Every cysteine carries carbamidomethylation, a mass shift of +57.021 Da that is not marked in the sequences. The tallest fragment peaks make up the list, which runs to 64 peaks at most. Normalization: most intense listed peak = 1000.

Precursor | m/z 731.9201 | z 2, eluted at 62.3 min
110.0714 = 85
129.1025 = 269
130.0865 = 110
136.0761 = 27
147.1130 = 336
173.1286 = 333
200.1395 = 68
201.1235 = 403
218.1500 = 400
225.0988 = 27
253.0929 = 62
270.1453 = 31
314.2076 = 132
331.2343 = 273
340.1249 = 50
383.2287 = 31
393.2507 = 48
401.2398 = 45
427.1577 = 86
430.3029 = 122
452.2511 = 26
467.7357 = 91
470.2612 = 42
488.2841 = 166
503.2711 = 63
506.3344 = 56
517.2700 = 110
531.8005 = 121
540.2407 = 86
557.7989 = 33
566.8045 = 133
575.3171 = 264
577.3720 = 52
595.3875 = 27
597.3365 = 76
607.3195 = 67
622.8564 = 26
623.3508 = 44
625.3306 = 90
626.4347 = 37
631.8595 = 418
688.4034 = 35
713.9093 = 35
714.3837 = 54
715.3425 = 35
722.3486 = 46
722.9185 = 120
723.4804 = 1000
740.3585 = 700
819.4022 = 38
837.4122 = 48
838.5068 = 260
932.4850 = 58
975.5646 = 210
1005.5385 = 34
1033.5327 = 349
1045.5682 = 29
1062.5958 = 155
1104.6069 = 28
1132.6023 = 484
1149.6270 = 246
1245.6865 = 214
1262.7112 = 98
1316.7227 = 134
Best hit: SILSSHDPPVVLAK [confident, 99%]
Calculated monoisotopic mass: 1461.8191 Da | Share of listed intensity explained: 95%
Peaks accounted for: 110.0714 Imm-H; 129.1025 y1-H2O; 130.0865 y1-NH3; 147.1130 y1; 173.1286 a2; 200.1395 y2-H2O; 201.1235 b2; 218.1500 y2; 225.0988 SH internal; 253.0929 HD internal; 314.2076 b3; 331.2343 y3; 340.1249 SHD internal; 383.2287 b4-H2O; 393.2507 PPVV internal; 401.2398 b4; 427.1577 SSHD internal; 430.3029 y4; 467.7357 b9++; 470.2612 b5-H2O; 488.2841 y9++; 506.3344 PPVVL internal; 517.2700 b10++; 531.8005 y10++; 557.7989 b11-H2O++; 566.8045 b11++; 575.3171 y11++; 577.3720 PPVVLA internal; 597.3365 a6; 607.3195 b6-H2O; 622.8564 y12-H2O++; 623.3508 b12++; 625.3306 b6; 631.8595 y12++; 688.4034 y13++; 722.3486 b7-H2O; 722.9185 precursor-H2O++; 723.4804 y7; 740.3585 b7; 819.4022 b8-H2O; 837.4122 b8; 838.5068 y8; 975.5646 y9; 1005.5385 a10; 1033.5327 b10; 1045.5682 y10-NH3; 1062.5958 y10; 1104.6069 a11; 1132.6023 b11; 1149.6270 y11; 1245.6865 b12; 1262.7112 y12; 1316.7227 b13

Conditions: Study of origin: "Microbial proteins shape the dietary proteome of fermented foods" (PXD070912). Sample details: material: tempeh; extract: SDS lysate, S-Trap tryptic peptides. The digestion used trypsin. Fragmentation was carried out by HCD, with Orbitrap Exploris 480 as the instrument.